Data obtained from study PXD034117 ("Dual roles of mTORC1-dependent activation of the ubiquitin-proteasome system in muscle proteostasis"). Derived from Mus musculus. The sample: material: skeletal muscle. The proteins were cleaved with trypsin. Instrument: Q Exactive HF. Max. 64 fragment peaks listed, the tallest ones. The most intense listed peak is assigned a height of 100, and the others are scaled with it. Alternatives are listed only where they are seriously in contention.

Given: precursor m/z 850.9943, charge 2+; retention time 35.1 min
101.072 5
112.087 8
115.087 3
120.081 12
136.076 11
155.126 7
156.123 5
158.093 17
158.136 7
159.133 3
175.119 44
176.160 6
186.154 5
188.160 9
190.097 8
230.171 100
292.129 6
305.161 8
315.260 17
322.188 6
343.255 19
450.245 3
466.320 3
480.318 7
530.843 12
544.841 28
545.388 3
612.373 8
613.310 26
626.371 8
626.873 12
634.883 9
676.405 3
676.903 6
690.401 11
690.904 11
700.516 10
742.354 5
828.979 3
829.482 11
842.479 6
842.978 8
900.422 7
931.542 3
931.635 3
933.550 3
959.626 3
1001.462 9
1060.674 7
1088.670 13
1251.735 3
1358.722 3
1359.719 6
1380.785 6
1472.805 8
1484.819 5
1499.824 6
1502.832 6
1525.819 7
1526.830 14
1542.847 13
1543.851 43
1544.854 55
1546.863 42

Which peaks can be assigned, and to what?
tag ion (230.17) | y1 (175.12) | b6^2 (544.84) | y4 (613.31) | b1 (343.26) | a1 (315.26) | y1-17 (158.09) | b6 (1088.67) | b7^2 13C (626.87) | immonium F (120.08) | b8^2 13C (690.90) | immonium Y (136.08) | b8^2 (690.40) | b2 (700.52) | y8 (1001.46) | precursor-17^2 13C (842.98) | y2-17 (305.16) | immonium R-17 (112.09) | b7^2 (626.37) | b5^2 (480.32) | a6 (1060.67) | y7 (900.42) | precursor-17^2 (842.48) | y2 (322.19) | immonium Q (101.07) | y5 (742.35) | y9 (1358.72) | a5 (931.64) | b7 (1251.74) | b5 (959.63) | y3 (450.25)

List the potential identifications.
1. [TMT6plex]-LK[TMT6plex]TGTEYQFR (almost certain)